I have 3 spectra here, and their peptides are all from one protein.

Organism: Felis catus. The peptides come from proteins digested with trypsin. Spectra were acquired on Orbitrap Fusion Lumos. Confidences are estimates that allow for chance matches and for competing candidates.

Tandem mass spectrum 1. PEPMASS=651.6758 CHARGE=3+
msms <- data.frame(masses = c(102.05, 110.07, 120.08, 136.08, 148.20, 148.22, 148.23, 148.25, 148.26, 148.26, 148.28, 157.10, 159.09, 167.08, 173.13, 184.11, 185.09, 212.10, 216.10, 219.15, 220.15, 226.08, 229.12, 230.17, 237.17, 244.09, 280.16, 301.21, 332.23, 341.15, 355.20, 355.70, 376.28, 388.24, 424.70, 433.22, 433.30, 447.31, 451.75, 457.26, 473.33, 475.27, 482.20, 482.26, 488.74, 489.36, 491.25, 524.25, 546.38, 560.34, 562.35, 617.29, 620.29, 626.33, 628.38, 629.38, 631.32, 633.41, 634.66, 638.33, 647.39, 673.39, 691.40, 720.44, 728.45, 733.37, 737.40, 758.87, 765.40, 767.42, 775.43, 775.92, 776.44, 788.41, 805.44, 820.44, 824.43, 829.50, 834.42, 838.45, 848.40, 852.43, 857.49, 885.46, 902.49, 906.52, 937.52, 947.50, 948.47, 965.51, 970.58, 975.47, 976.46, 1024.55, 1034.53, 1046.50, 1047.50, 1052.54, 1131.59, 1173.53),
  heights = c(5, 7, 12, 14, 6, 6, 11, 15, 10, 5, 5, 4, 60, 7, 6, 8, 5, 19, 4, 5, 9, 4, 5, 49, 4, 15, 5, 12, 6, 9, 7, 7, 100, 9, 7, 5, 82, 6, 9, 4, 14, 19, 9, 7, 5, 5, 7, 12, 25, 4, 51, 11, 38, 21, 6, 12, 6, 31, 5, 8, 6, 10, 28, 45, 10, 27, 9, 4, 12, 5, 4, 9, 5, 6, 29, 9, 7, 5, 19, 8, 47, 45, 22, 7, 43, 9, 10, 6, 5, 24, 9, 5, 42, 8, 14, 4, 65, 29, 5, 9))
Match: [+229.1629]-C[+57.0215]TELDQAWSSLGK[+229.1629]
P(correct): 99%
Not ruled out: none in contention
Fragment matches: 376.28 (y1+), 433.30 (y2+), 1047.50 (b7+), 159.09 (immonium W), 230.17 (intact tag), 848.40 (b5+), 720.44 (y5+), 976.46 (b6+), 620.29 (b3+), 633.41 (y4+), 733.37 (b4+), 546.38 (y3+), 906.52 (y6+), 491.25 (b2+), 102.05 (immonium E)

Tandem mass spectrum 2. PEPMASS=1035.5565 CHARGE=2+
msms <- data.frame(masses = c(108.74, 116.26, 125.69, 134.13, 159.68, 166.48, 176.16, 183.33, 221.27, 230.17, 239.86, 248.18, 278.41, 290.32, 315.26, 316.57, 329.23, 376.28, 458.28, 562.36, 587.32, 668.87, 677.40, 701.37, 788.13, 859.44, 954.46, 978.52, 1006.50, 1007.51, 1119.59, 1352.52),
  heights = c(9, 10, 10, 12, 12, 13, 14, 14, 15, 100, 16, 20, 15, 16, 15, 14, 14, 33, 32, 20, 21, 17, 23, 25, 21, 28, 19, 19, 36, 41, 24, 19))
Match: [+229.1629]-LDENSAFLQFNWK[+229.1629]
P(correct): 99%
Not ruled out: none in contention
Fragment matches: 230.17 (intact tag), 1007.51 (b7+ iso1), 1006.50 (b7+), 376.28 (y1+), 458.28 (b2+), 859.44 (b6+), 701.37 (b4+), 1119.59 (b8+), 587.32 (b3+), 562.36 (y2+), 978.52 (a7+), 315.26 (a1+)

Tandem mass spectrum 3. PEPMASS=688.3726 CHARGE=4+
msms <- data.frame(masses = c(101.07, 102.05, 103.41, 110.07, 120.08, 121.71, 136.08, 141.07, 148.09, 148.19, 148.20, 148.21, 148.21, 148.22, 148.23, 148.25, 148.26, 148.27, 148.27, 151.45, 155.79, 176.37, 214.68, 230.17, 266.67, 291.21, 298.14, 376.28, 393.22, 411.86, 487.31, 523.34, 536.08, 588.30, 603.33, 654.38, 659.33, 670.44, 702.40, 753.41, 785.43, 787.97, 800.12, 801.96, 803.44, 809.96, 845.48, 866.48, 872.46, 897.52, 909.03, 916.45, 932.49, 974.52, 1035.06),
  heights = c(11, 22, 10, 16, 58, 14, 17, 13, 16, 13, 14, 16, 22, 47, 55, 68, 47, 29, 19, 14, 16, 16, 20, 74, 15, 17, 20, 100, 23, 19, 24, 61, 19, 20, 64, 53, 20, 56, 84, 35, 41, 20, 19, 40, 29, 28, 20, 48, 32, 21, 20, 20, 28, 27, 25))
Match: [+229.1629]-NTTGVTEEALK[+229.1629]EFSMMFK[+229.1629]
P(correct): 99%
Not ruled out: none in contention
Fragment matches: 376.28 (y1+), 702.40 (b5+), 230.17 (intact tag), 603.33 (b4+), 523.34 (y2+), 120.08 (immonium F), 654.38 (y3+), 866.48 (b12++), 785.43 (y4+), 801.96 (b11++), 753.41 (y8++), 872.46 (y5+), 803.44 (b6+), 932.49 (b7+), 809.96 (y9++), 974.52 (y12++), 487.31 (int. K[+229.1629]E), 393.22 (y4++), 102.05 (immonium E), 845.48 (y10++)

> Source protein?
Spectrin alpha, non-erythrocytic 1 (SPTAN1, A0ABI8AFI9).